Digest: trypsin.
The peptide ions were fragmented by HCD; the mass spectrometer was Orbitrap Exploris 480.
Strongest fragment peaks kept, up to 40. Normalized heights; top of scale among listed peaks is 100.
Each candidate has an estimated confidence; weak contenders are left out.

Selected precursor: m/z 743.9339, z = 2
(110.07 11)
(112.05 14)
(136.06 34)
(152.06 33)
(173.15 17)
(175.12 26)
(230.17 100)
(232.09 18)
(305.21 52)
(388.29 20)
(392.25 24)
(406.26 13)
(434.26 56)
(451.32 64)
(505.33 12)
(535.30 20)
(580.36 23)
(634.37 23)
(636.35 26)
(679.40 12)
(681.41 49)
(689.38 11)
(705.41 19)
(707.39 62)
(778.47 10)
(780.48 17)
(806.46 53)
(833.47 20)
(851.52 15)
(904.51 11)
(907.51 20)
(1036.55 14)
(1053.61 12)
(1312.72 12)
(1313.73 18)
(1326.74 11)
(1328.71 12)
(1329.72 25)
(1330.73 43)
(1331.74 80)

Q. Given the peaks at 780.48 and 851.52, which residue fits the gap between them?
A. Taking the difference yields 71.04, in agreement with alanine (A), residue mass 71.04.

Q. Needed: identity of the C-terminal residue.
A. Lysine (K).

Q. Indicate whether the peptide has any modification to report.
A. Yes, list a TMTpro tag on the N-terminus and a TMTpro tag on K8.

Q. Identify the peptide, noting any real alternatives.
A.
#1 [+304.2071]-ETTAVTEK[+304.2071], 99%

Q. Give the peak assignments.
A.
| m/z | ion |
|---|---|
| 305.21 | cleaved tag |
| 406.26 | a1 |
| 434.26 | b1 |
| 451.32 | y1 |
| 535.30 | b2 |
| 580.36 | y2 |
| 636.35 | b3 |
| 679.40 | a4 |
| 681.41 | y3 |
| 689.38 | b4-H2O |
| 707.39 | b4 |
| 778.47 | a5 |
| 780.48 | y4 |
| 806.46 | b5 |
| 851.52 | y5 |
| 907.51 | b6 |
| 1036.55 | b7 |
| 1053.61 | y7 |

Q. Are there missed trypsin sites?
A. None were missed.